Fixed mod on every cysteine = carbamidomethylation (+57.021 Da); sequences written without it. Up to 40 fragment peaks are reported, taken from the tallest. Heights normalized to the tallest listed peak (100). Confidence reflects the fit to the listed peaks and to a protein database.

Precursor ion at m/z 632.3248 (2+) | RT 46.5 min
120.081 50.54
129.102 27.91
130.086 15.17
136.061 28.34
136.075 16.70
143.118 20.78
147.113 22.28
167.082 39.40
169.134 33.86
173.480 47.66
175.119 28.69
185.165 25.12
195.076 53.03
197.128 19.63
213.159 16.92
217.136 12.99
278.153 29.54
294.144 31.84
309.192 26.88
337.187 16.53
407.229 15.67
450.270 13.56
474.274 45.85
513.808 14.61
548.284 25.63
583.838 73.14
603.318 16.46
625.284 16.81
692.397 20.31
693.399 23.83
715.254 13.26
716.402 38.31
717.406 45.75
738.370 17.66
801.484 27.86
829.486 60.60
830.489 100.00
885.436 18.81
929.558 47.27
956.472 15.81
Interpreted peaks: 147.113 -> y1 +K, 278.153 -> y2 +M, 474.274 -> y4 +PV, 603.318 -> y5 +E, 716.402 -> y6 +L, 829.486 -> y7 +L, 129.102 -> y1-H2O, 130.086 -> y1-NH3, 337.187 -> b4-H3PO4, 450.270 -> b5-H3PO4, 692.397 -> b7-H3PO4
Peptide: AS[+79.9663]PVLLEPVMK
P(correct): 99%
Alternative assignments: none found
Modified residues: phosphorylation on S2
Calculated mass: 1262.6346 Da
Intensity explained: 25%
Cleavages seen: 6 of 10
Measured neutral mass: 1262.635 Da

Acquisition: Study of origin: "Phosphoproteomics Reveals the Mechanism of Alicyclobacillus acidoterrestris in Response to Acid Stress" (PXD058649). Biological source: Alicyclobacillus acidoterrestris. Sample conditions: material: cells; medium: AAM medium. Protein digestion was performed with trypsin. Mass spectrometer Q Exactive HF, fragmentation HCD.